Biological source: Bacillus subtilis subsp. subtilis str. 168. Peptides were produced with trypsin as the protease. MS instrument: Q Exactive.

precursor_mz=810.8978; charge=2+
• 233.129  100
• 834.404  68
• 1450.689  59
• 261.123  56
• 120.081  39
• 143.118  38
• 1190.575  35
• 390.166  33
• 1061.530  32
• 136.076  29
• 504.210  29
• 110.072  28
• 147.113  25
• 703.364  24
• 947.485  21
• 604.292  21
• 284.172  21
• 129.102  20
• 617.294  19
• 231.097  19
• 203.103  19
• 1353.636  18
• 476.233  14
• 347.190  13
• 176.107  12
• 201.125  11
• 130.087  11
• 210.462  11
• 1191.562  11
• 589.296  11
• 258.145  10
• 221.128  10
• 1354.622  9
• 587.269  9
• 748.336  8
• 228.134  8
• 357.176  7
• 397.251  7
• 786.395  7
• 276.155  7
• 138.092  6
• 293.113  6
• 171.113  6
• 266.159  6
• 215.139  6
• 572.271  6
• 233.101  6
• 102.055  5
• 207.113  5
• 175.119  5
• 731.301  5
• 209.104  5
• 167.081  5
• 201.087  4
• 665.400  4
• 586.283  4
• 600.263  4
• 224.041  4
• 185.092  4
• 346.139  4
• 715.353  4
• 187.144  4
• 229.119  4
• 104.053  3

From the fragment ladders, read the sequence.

The precursor at m/z 810.8978 with charge 2+ has a neutral mass of 1619.781 Da.

In the y series, reading runs from the C-terminus and begins at water plus a proton (19.018):
y1 147.113: +128.095 = K
y2 276.155: +129.042 = E
y3 347.190: +71.035 = A
y4 476.233: +129.043 = E
y5 604.292: +128.059 = Q
y6 703.364: +99.072 = V
y7 834.404: +131.040 = M
y8 947.485: +113.081 = L/I
y9 1061.530: +114.045 = N
y10 1190.575: +129.045 = E
y11 1353.636: +163.061 = Y
y12 1450.689: +97.053 = P
Last y ion to MH+: 170.10 = perhaps A + V, or G + L/I (order unknown)

Putting the steps together: [170.10]PYENLMVQEAEK. This is not a full sequence. Each L may be isoleucine.

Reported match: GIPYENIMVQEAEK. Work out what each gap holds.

- GI: calculated 170.106, observed 170.10
Whole peptide: calculated 1619.787 Da, measured 1619.781.

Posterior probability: 99%
Interpreted peaks: y1 147.113, y2 276.155, y3 347.190, y4 476.233, y5 604.292, y6 703.364, y7 834.404, y8 947.485, y9 1061.530, y10 1190.575, y11 1353.636, y12 1450.689, b2 171.113, y1-H2O 129.102, y1-NH3 130.087, y2-H2O 258.145, y5-H2O 586.283, y5-NH3 587.269, a2 143.118, int EA 201.087, int NI 228.134, int PY-CO 233.129, int PY 261.123, int YE 293.113, int ENI 357.176, int PYE 390.166, int PYEN 504.210, int PYENI 617.294, int PYENIM 748.336, E immonium 102.055, M immonium 104.053, Y immonium 136.076